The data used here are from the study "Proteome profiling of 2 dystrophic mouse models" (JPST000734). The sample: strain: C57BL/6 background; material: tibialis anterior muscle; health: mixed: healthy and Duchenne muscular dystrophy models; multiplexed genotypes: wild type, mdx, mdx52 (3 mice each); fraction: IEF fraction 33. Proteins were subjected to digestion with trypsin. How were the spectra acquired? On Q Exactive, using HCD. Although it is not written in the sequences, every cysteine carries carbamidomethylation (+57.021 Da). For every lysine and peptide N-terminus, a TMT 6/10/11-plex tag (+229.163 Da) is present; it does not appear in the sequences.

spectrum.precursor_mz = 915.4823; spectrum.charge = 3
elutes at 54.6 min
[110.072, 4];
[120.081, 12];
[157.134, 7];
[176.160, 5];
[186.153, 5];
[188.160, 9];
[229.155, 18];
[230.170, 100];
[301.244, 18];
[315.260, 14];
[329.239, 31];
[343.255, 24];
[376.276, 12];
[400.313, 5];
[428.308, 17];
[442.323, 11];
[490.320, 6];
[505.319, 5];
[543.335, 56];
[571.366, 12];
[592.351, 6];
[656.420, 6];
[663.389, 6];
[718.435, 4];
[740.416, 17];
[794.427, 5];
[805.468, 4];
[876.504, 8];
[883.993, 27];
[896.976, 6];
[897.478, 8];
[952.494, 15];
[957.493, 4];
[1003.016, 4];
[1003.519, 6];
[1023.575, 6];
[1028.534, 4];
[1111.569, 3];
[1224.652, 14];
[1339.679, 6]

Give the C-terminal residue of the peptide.
Residue: lysine (K).

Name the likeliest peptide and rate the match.
* LVEFSAFLEQQRDPDSYNK, probability 0.99

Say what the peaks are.
| m/z | ion |
|---|---|
| 376.276 | y1 |
| 490.320 | y2 |
| 740.416 | y4 |
| 952.494 | y6 |
| 343.255 | b1 |
| 442.323 | b2 |
| 571.366 | b3 |
| 718.435 | b4 |
| 805.468 | b5 |
| 876.504 | b6 |
| 1023.575 | b7 |
| 896.976 | b13++ |
| 1003.016 | b15++ |
| 315.260 | a1 |
| 120.081 | F immonium |
| 230.170 | whole tag |
| 897.478 | b13++ iso1 |
| 1003.519 | b15++ iso1 |

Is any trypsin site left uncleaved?
1 (after R12).

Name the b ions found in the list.
b1, b2, b3, b4, b5, b6, b7, b13 and b15.

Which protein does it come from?
Transcriptional enhancer factor TEF-1 (Tead1, P30051), residues 218 to 236.